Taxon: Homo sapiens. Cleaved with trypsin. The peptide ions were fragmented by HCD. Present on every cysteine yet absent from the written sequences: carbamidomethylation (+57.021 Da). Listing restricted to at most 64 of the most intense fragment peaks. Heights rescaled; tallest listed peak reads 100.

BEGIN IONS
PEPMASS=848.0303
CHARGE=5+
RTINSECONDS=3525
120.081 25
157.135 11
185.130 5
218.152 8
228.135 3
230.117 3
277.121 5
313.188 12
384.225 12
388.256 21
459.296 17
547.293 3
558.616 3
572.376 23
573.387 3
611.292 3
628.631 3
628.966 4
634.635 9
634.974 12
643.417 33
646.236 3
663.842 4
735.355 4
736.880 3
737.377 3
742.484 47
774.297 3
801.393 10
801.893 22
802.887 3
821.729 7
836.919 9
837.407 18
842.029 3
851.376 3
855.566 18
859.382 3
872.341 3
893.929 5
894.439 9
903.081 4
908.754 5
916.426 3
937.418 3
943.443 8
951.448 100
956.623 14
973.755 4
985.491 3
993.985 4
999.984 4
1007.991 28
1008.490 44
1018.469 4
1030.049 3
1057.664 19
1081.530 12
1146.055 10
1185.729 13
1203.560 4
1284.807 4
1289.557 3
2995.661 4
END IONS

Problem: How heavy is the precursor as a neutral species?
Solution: 4235.115 Da = 5 × (m/z − 1.00728).

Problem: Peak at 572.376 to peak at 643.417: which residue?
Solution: A gap of 71.041 fits alanine (A), residue mass 71.037.

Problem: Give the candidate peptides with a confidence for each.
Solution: {"AIQAYGMKPHDIFEANDLFENGNM[Oxidation]TQVQTTLVALAGLAK": 0.99}

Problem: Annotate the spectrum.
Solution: 120.081 is Imm-F, 157.135 is a(2), 185.130 is b(2), 218.152 is y(2), 228.135 is int. QV, 230.117 is int. TQ, 277.121 is int. FE, 313.188 is b(3), 384.225 is b(4), 388.256 is y(4), 459.296 is y(5), 547.293 is b(5), 572.376 is y(6), 634.635 is b(17) 3+, 634.974 is b(17) 3+ iso1, 643.417 is y(7), 735.355 is b(7), 736.880 is b(13) 2+, 737.377 is b(13) 2+ iso1, 742.484 is y(8), 801.393 is b(14) 2+, 836.919 is b(15) 2+, 855.566 is y(9), 893.929 is b(16) 2+, 951.448 is b(17) 2+, 956.623 is y(10), 1007.991 is b(18) 2+, 1008.490 is b(18) 2+ iso1, 1057.664 is y(11), 1081.530 is b(19) 2+, 1146.055 is b(20) 2+, 1185.729 is y(12), 1284.807 is y(13)